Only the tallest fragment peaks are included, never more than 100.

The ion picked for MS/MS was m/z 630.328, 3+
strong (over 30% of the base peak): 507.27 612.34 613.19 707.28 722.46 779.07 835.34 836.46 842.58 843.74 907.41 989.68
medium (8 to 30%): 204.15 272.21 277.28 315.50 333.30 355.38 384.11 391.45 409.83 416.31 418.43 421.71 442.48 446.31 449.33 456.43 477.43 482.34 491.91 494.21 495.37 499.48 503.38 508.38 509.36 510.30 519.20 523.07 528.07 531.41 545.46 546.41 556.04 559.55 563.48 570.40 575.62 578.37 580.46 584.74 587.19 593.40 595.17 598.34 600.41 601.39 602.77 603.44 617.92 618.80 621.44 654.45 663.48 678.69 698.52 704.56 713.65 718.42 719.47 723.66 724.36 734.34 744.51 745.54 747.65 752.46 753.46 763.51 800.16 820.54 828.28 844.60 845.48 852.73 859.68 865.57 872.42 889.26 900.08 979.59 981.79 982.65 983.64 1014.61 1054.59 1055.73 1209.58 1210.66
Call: ISYISTGGGAFLEFLEGK
ID confidence: very strong, 99%
Modified residues: none; Calculated mass: 1887.9618 Da; Intensity explained: 28%; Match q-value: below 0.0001; Measured neutral mass: 1887.962 Da; Order taken from the database: I1-Y3, T6-G8, G9-A10, L12-E13, G17-K18
Ion assignments: {"204.15": "y2", "333.30": "y3", "446.31": "y4", "593.40": "y5", "835.34": "y7", "982.65": "y8", "556.04": "y10^2+", "663.48": "y13^2+", "707.28": "y14^2+", "763.51": "y15^2+", "477.43": "b4", "907.41": "b10", "1054.59": "b11", "779.07": "b15^2+", "584.74": "y11^2+ or b12^2+", "722.46": "y6 or b7", "983.64": "y8 isotope"}

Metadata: Protease used: trypsin. Expect fragment mass errors of up to 0.5 m/z.